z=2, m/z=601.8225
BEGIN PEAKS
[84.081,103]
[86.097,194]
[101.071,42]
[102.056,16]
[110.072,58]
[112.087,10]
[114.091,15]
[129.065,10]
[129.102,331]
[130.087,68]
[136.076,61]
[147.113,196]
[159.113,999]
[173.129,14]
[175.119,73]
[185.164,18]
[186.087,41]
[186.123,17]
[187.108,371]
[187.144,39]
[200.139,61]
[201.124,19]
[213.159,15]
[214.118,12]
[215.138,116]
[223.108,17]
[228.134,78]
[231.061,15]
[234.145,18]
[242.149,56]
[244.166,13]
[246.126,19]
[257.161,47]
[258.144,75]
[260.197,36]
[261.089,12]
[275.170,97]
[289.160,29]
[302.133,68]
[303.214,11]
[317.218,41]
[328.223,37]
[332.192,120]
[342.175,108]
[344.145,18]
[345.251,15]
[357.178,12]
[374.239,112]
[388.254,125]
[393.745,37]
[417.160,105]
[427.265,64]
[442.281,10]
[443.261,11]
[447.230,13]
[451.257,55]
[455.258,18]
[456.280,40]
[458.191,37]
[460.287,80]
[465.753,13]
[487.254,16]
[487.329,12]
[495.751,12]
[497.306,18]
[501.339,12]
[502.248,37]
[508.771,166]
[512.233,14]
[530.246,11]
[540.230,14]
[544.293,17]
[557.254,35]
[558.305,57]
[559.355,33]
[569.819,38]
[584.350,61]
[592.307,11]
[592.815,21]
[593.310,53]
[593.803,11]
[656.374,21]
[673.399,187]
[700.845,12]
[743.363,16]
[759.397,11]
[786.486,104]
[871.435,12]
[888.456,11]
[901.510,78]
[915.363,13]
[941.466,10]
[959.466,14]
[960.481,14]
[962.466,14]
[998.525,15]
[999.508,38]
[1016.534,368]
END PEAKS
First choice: SVDDINVKGQK (prob. 0.99)
Calculated monoisotopic mass: 1201.6303 Da
Error: +0.2 ppm
Cleavages seen: 10 of 10
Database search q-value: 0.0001
Order not fixed by the main ion series: none
Peak annotations:
159.113,a2
187.108,b2
1016.534,y9
129.102,y1-H2O
147.113,y1
86.097,imm. L/I
673.399,y6
508.771,y9++
332.192,y3
417.160,b4
786.486,y7
84.081,imm. K-NH3
275.170,y2
460.287,y4
228.134,int. IN
901.510,y8
258.144,y2-NH3
302.133,b3
130.087,y1-NH3
200.139,int. IN-CO
558.305,y10++
451.257,y8++
593.310,parent-NH3++
257.161,y2-H2O
101.071,imm. Q
186.087,int. GQ
999.508,y9-NH3
458.191,int. DDIN
393.745,y7++
502.248,a5
559.355,y5
656.374,y6-NH3
592.815,parent-H2O++
344.145,int. DDI
186.123,int. KG
231.061,int. DD
998.525,y9-H2O
512.233,b5-H2O
214.118,int. NV
443.261,y4-NH3
530.246,b5

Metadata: The digestion used trypsin.